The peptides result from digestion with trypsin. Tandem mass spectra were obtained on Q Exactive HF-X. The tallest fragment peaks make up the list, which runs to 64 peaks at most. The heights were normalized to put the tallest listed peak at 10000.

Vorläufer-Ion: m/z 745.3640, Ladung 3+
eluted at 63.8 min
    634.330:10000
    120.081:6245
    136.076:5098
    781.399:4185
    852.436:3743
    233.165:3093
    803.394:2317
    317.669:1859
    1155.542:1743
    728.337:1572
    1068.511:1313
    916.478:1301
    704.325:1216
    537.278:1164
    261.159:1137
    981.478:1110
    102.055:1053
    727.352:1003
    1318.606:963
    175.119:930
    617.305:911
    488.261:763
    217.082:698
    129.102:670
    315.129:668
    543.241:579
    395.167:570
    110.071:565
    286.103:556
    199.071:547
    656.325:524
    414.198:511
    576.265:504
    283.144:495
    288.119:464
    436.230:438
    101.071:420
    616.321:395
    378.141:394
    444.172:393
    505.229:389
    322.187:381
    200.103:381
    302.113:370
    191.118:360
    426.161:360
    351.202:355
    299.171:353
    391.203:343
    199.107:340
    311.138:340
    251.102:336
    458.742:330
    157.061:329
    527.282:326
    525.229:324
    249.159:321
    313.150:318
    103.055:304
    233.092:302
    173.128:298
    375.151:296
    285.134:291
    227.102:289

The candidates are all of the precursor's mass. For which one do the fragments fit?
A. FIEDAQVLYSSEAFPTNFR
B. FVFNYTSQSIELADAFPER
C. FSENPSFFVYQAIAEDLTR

A, that is, FIEDAQVLYSSEAFPTNFR.

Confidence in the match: 0.99
Fragment matches:
  634.330 y5
  120.081 imm F
  136.076 imm Y
  781.399 y6
  852.436 y7
  233.165 a2
  803.394 b7
  317.669 y5^2
  1155.542 y10
  1068.511 y9
  916.478 b8
  704.325 b6
  537.278 y4
  261.159 b2
  981.478 y8
  102.055 imm E
  1318.606 y11
  175.119 y1
  617.305 y5-NH3
  217.082 internal-SE
  315.129 internal-DAQ
  199.071 internal-SE-H2O
  414.198 internal-DAQV
  576.265 b5
  288.119 internal-SEA
  436.230 y3
  101.071 imm Q
  616.321 y5-H2O
  444.172 internal-EDAQ
  505.229 b4
  322.187 y2
  200.103 internal-AQ
  299.171 internal-AQV
  391.203 y6^2
  199.107 internal-PT
  251.102 internal-YS
  313.150 internal-PTN
  233.092 internal-YS-H2O
  375.151 internal-SSEA